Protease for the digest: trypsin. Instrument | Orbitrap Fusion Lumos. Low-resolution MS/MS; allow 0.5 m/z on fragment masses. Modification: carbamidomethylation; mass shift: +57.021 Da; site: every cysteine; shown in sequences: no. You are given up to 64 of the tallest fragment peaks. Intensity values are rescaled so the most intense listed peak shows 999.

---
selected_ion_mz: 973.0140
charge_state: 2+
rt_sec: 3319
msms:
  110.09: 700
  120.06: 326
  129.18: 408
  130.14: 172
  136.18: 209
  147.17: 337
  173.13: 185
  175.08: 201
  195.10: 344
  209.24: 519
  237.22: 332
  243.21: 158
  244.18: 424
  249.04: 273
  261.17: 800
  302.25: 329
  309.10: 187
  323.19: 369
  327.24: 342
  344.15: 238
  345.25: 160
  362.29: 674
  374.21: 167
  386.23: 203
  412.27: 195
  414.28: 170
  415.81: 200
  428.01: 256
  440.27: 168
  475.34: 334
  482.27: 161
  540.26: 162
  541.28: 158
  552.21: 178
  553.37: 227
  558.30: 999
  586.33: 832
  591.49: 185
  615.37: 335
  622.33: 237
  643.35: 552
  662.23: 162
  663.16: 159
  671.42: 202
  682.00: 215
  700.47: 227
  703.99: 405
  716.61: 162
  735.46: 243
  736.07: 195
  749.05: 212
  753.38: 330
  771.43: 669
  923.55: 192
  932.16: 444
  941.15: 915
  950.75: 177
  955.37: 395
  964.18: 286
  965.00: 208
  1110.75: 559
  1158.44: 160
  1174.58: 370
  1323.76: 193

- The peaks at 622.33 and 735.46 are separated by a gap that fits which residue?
  gap=113.13; residue=leucine or isoleucine (L/I); residue mass=113.08

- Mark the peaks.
  y1 +K at 147.17 | y2 +N at 261.17 | y3 +T at 362.29 | y4 +L at 475.34 | y5 +M(ox) at 622.33 | y6 +L at 735.46 | y10 at 1174.58 | y13^2 +HGK at 749.05 | b2 +AT at 173.13 | b5 +FEH at 586.33 | b6 +G at 643.35 | b7 +K at 771.43 | b12 at 1323.76 | b13^2 +M(ox) at 736.07 | y1-18 at 129.18 | y2-18 at 243.21 | y2-17 at 244.18 | y3-18 at 344.15 | y12-18^2 at 671.42 | b3-18 at 302.25 | b7-18 at 753.38 | a5 at 558.30 | a6 at 615.37 | parent-18^2 at 964.18 | imm(H) at 110.09 | imm(F) at 120.06

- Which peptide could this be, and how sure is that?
  ATFEHGKPTQLLM(ox)LTNK (confidence 99%)

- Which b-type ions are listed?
  b2, b5, b6, b7, b12 and b13.

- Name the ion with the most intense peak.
  The peak at m/z 558.30 is a5: the first 5 residues (ATFEH), charge 1+, minus CO.

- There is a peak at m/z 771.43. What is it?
  m/z 771.43 is assigned as b7, that is, the first 7 residues (ATFEHGK), charge 1+.

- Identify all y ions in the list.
  y1, y2, y3, y4, y5, y6, y10 and y13.